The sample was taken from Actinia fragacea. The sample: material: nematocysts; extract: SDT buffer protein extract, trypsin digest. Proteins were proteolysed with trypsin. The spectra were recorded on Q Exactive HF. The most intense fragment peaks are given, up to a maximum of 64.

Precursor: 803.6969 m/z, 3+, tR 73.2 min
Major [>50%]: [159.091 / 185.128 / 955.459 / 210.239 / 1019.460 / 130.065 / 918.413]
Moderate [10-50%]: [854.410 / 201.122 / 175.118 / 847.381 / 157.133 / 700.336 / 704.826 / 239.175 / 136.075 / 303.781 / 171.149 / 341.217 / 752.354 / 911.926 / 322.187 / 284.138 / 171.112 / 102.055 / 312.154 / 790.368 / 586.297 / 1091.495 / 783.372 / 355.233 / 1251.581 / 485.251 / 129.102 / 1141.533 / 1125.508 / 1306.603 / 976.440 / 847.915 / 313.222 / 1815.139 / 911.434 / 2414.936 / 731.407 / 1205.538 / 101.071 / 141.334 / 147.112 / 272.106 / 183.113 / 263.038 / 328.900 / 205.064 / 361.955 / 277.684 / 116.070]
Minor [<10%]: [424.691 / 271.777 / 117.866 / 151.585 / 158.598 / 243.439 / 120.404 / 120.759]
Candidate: IAVGIDNESGM[+15.9949]TWTAM[+15.9949]NTYFR, 0.99
PTMs: oxidation on M11 and oxidation on M16 | Elemental formula: C104H157N27O35S2 | Mass error: -3.7 ppm | Intensity explained: 50% | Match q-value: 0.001
Assigned peaks: 159.091: imm W, 185.128: b2, 955.459: y8-CH4SO, 1019.460: y8, 918.413: y7, 854.410: y7-CH4SO, 175.118: y1, 847.381: y6, 157.133: a2, 700.336: y5, 136.075: imm Y, 341.217: b4, 322.187: y2, 102.055: imm E, 586.297: y4, 783.372: y6-CH4SO, 485.251: y3, 1141.533: y9-CH4SO, 313.222: a4, 1205.538: y9